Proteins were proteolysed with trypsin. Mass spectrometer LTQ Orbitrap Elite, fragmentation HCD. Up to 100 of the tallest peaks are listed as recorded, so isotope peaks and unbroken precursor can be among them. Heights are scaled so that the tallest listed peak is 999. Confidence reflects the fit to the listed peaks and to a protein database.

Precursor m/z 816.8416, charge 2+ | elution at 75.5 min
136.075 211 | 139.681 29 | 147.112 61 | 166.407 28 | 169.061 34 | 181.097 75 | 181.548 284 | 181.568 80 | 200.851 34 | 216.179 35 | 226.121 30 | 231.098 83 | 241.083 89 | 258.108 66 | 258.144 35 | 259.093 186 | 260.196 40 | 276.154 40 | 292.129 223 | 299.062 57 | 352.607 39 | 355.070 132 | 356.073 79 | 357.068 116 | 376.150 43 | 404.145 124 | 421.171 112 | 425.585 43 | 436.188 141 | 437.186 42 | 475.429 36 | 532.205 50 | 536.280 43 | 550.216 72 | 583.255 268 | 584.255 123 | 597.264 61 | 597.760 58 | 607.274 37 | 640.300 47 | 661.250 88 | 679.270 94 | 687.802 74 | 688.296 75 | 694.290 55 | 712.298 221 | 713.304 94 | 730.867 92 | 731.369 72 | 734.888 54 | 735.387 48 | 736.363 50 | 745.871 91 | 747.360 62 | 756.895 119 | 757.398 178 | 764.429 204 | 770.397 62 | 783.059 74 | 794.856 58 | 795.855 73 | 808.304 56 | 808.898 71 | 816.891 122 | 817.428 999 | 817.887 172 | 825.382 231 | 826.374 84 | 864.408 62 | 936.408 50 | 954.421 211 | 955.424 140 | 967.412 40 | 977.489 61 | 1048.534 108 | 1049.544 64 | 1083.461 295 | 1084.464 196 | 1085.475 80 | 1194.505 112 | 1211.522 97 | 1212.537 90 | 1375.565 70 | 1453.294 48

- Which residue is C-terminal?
  Lysine, K.

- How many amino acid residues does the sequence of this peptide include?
  Residue count: 12.

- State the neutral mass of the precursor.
  Evaluating 2 × (m/z − 1.00728) gives 1631.669 Da.

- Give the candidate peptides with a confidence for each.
  EEYQEELEFC(cam)EK
Match probability: 99%

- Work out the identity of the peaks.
  136.075 is Y immonium, 147.112 is y_1, 231.098 is a_2, 241.083 is b_2-H2O, 258.108 is QE internal, 258.144 is y_2-H2O, 259.093 is b_2, 276.154 is y_2, 292.129 is YQ internal, 404.145 is b_3-H2O, 421.171 is EYQ internal, 436.188 is y_3, 532.205 is b_4-H2O, 550.216 is b_4, 583.255 is y_4, 584.255 is y_4 M+1, 597.264 is y_9-H2O++, 597.760 is y_9-H2O++ M+1, 661.250 is b_5-H2O, 679.270 is b_5, 687.802 is y_10++, 694.290 is y_5-H2O, 712.298 is y_5, 713.304 is y_5 M+1, 808.304 is b_6, 825.382 is y_6, 936.408 is y_7-H2O, 954.421 is y_7, 955.424 is y_7 M+1, 1083.461 is y_8, 1084.464 is y_8 M+1, 1085.475 is y_8 M+2, 1194.505 is y_9-NH3, 1211.522 is y_9

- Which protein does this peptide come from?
  Hsp70-binding protein 1 (Hspbp1, Q99P31), residues 330 to 341.

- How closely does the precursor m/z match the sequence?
  The theoretical m/z is 816.8403, which gives an error of +1.5 ppm.

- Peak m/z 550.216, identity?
  The ion at m/z 550.216 is b_4, corresponding to the first 4 residues (EEYQ), charge 1+.